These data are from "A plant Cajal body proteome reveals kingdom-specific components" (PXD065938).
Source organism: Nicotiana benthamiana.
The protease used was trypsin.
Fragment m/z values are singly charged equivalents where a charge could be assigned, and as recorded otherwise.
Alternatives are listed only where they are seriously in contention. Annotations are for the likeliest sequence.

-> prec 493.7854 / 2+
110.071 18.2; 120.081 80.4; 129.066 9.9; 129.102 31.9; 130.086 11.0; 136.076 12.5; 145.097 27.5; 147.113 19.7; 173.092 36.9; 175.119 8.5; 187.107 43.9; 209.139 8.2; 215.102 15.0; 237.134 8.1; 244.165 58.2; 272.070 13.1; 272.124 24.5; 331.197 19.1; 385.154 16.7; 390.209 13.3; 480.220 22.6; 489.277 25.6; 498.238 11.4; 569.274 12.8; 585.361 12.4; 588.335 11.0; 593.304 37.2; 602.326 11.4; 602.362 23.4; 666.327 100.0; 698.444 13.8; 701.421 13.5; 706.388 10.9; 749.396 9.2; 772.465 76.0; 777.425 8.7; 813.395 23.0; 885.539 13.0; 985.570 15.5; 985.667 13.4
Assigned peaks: y1 (175.119), y3 (390.209), y4 (489.277), y5 (602.362), y7 (772.465), b2 (215.102), b3 (272.124), a2 (187.107)
Candidates, best first:
- DVGLLVSQR (prob. 99%)
Neutral mass: 985.556 Da; Stretches of unproven order: D1-V2, S7-Q8